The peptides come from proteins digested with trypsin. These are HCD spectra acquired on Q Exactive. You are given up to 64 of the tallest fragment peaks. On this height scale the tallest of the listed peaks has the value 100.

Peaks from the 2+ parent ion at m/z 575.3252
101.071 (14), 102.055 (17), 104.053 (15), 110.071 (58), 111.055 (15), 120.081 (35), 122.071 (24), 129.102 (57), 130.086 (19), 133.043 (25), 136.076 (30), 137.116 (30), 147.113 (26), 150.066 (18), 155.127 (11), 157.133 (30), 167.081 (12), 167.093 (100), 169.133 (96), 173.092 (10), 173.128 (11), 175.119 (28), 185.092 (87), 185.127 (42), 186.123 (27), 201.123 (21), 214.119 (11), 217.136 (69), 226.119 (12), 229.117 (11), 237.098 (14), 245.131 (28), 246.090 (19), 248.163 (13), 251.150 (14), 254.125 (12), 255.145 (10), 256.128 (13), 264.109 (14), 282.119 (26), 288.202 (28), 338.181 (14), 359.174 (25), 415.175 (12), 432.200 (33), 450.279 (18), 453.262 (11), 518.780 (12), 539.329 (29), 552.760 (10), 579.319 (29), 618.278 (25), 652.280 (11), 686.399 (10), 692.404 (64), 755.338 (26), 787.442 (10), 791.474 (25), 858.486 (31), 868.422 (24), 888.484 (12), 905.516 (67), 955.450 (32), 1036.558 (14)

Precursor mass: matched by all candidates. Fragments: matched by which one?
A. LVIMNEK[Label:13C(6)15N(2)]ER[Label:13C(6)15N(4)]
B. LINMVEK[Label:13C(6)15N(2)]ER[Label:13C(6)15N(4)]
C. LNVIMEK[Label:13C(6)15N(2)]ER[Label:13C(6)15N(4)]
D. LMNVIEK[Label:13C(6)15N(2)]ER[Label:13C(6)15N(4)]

Option D. For the b and y ions, the match counts are 5 for A, 5 for B, 5 for C and 11 for D.

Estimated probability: 0.99
What each peak is:
217.136 → a2+
905.516 → y7+
692.404 → y5+
185.127 → y1+
579.319 → y4+
245.131 → b2+
791.474 → y6+
359.174 → b3+
450.279 → y3+
102.055 → E immonium
104.053 → M immonium
1036.558 → y8+
518.780 → y8++
888.484 → y7-NH3+
453.262 → y7++